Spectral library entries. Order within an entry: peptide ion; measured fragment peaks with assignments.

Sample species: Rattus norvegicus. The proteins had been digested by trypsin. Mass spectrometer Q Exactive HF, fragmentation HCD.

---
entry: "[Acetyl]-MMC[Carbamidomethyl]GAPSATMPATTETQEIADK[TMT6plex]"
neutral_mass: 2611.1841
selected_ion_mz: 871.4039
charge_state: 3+
mz: [104.053,133.043,149.074,218.060,230.170,238.119,256.130,258.090,289.096,292.078,305.099,322.125,339.167,349.100,357.177,374.120,376.276,412.219,420.138,431.143,433.139,465.132,470.208,488.218,491.304,500.235,522.151,562.341,593.189,675.425,766.905,804.469,858.387,932.527,1010.511,1033.577,1162.617,1263.664,1364.708,1532.803]
intensity: [46,11,10,12,12,14,11,23,26,7,31,14,27,26,24,19,57,15,15,100,7,11,16,14,41,8,43,78,17,43,14,27,11,10,8,19,9,10,8,42]
assignment: ["immonium M","immonium C(cam)",null,"internal C[Carbamidomethyl]G","tag ion","internal APS-H2O","internal APS",null,"internal C[Carbamidomethyl]GA","internal MC[Carbamidomethyl]","b_2",null,null,"internal MC[Carbamidomethyl]G","internal PSAT",null,"y_1",null,"internal MC[Carbamidomethyl]GA",null,null,"b_3",null,"internal PSATM","y_2","internal PATTE","b_4","y_3","b_5","y_4","y_12^2","y_5",null,"y_6","y_17^2","y_7","y_8","y_9","y_10","y_12"]
ID confidence: confident

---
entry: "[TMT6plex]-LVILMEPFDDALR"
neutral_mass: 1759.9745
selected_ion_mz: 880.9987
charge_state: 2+
mz: [107.967,158.093,159.092,175.119,230.170,271.177,304.284,315.260,343.255,359.240,360.156,376.278,414.329,442.323,474.268,475.185,527.414,555.408,589.299,668.493,692.204,769.479,799.533,833.417,900.577,928.577,962.459,963.477,1093.503,1206.585,1287.721,1288.721,1319.669,1402.763,1418.729,1531.817,1602.882,1603.853,1604.868,1606.854]
intensity: [10,8,6,48,78,6,12,33,94,76,8,11,14,100,58,14,8,68,6,58,7,7,33,68,7,58,17,10,29,34,12,14,38,10,35,8,7,23,29,25]
assignment: [null,"y_1-NH3",null,"y_1","tag ion","y_2-NH3",null,"a_1","b_1","y_3","internal PFD",null,"a_2","b_2","y_4","internal PFDD","a_3","b_3","y_5","b_4",null,null,"b_5","y_7","a_6","b_6","y_8",null,"y_9","y_10","b_9","b_9+i","y_11","b_10","y_12",null,null,null,null,null]
ID confidence: confident

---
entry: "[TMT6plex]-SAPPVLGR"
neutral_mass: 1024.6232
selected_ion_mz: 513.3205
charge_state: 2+
mz: [110.072,112.087,120.081,156.078,158.092,175.119,175.156,179.091,215.114,218.683,230.171,243.150,248.181,317.203,356.217,357.207,360.246,376.276,386.261,388.240,416.247,453.193,483.719,489.363,495.327,504.731,505.227,638.400,681.417,709.443,796.471,830.363,848.380,867.516,868.515,926.443,944.449,986.474,987.464,1004.483]
intensity: [43,9,10,8,13,39,6,13,9,12,100,15,19,15,9,7,8,86,9,28,8,8,27,12,21,28,23,18,18,7,9,7,24,12,28,7,27,14,18,9]
assignment: [null,"immonium R-NH3",null,null,"y_1-NH3","y_1",null,null,"y_2-NH3",null,"tag ion",null,null,"b_1",null,null,"a_2",null,null,"b_2",null,null,null,null,null,null,null,"y_6","b_5","y_7",null,null,null,null,null,null,null,null,null,null]
ID confidence: confident

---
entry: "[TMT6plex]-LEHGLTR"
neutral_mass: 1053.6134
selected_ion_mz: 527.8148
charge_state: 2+
mz: [110.072,112.088,113.072,115.087,136.076,158.093,175.119,217.564,230.171,248.181,255.144,274.188,333.694,376.279,447.315,452.700,472.299,487.721,489.326,490.328,494.785,495.288,496.277,505.270,505.786,510.213,517.325,519.268,519.781,565.281,583.337,610.263,712.380,715.388,716.387,779.354,780.380,833.437,896.472,897.492]
intensity: [31,11,7,6,10,13,54,9,42,21,7,100,9,17,7,8,9,6,9,9,10,83,7,8,6,19,6,11,7,16,7,6,5,31,51,5,16,5,13,18]
assignment: ["immonium H","immonium R-NH3",null,null,null,"y_1-NH3","y_1",null,"tag ion",null,null,null,"b_4^2",null,null,null,"b_2",null,null,null,null,null,null,null,null,null,null,null,null,null,"y_5",null,"y_6",null,null,null,null,null,null,null]
ID confidence: fairly confident

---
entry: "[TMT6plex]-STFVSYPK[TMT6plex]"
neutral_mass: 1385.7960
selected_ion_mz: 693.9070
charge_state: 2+
mz: [110.072,136.076,175.119,216.725,216.751,230.171,248.181,317.204,345.198,376.276,418.251,439.791,473.329,480.266,508.261,521.292,565.319,605.312,606.316,636.394,664.390,683.470,684.484,684.908,687.425,721.401,723.425,724.438,751.419,780.524,781.524,822.500,873.147,877.574,878.576,886.491,896.473,914.483,1228.684,1229.682]
intensity: [47,17,13,9,13,100,29,23,31,47,16,9,97,13,28,11,27,11,11,20,33,17,12,19,11,11,33,9,28,13,20,15,9,12,28,9,13,23,21,30]
assignment: [null,"immonium Y",null,null,null,"tag ion",null,"b_1",null,"y_1","b_2",null,"y_2",null,null,null,"b_3",null,null,"y_3","b_4",null,null,"prec-H2O^2",null,null,"y_4",null,"b_5",null,null,"y_5",null,null,null,"a_6","b_6-H2O","b_6",null,null]
ID confidence: confident